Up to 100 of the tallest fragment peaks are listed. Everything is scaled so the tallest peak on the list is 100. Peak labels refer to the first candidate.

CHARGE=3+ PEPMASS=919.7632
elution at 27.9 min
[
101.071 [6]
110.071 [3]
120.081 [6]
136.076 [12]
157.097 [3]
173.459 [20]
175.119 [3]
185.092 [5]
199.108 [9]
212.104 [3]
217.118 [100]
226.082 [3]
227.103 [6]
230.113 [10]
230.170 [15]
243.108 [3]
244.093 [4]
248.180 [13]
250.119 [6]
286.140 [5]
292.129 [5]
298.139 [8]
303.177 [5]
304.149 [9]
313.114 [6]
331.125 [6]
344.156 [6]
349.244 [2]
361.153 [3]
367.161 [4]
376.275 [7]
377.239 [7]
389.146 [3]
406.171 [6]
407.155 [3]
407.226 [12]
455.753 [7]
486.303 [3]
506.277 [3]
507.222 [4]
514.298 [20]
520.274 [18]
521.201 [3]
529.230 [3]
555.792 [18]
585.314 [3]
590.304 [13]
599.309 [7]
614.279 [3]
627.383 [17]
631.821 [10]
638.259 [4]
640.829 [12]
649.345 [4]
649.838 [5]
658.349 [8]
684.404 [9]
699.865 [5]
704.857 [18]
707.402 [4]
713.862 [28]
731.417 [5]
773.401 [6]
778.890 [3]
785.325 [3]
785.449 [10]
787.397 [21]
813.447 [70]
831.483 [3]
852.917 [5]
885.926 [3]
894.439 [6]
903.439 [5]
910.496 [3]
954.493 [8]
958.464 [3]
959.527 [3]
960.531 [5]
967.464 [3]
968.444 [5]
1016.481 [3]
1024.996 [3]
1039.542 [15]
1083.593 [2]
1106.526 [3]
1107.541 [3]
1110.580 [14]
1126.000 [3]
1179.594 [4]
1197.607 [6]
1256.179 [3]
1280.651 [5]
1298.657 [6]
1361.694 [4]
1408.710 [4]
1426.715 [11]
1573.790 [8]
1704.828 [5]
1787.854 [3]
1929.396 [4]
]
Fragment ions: {"217.118": "y2 +PT", "304.149": "y3 +S", "377.239": "b1 +(tmt)-F", "514.298": "b2 +H", "627.383": "b3 +L", "684.404": "b4 +G", "813.447": "b5 +E", "407.226": "b5 2+", "910.496": "b6 +P", "455.753": "b6 2+", "1039.542": "b7 +E", "520.274": "b7 2+", "1110.580": "b8 +A", "555.792": "b8 2+", "1197.607": "b9 +S", "599.309": "b9 2+", "1298.657": "b10 +T", "649.838": "b10 2+", "1426.715": "b11 +Q", "713.862": "b11 2+", "1573.790": "b12 +F", "787.397": "b12 2+", "1704.828": "b13 +M", "852.917": "b13 2+", "903.439": "b14 2+ +T", "967.464": "b15 2+ +Q", "199.108": "y2-H2O", "286.140": "y3-H2O", "529.230": "y5-H2O", "1179.594": "b9-H2O", "590.304": "b9-H2O 2+", "1280.651": "b10-H2O", "640.829": "b10-H2O 2+", "1408.710": "b11-H2O", "704.857": "b11-H2O 2+", "778.890": "b12-NH3 2+", "1787.854": "b14-H2O", "894.439": "b14-H2O 2+", "958.464": "b15-H2O 2+", "349.244": "a1", "486.303": "a2", "785.449": "a5", "157.097": "internal SP-CO", "185.092": "internal SP", "212.104": "internal TQ-H2O", "227.103": "internal EP", "230.113": "internal TQ", "243.108": "internal QN", "244.093": "internal QD", "292.129": "internal YQ", "298.139": "internal PEA", "313.114": "internal QDS-H2O", "331.125": "internal QDS", "344.156": "internal TQN", "361.153": "internal MTQ", "406.171": "internal QNY", "407.155": "internal YQD", "507.222": "internal TQNY", "521.201": "internal NYQD", "614.279": "internal PEASTQ", "101.071": "immonium Q", "110.071": "immonium H", "120.081": "immonium F", "136.076": "immonium Y", "230.170": "tag ion"}
Candidate peptides:
1. (tmt)-FHLGEPEASTQFMTQNYQDSPT	near certain
Molecular formula: C118[13C]4H178N29[15N]O41S
Monoisotopic mass: 2756.2591 Da
Share of listed intensity explained: 79%
Bond coverage: 17 of 21
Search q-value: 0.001
From protein: Phosphatidylethanolamine-binding protein 4 (PEBP4, Q96S96)
Neutral mass: 2756.268 Da
Termini: one end was not made by the enzyme
Order not fixed by the main ion series: N16-D19, P21-T22

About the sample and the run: Sample source (organism): Homo sapiens. Recorded for this sample: material: sperm from semen; clinical group: normal. The protease here was trypsin. Spectra were acquired by HCD fragmentation; the instrument was Orbitrap Fusion.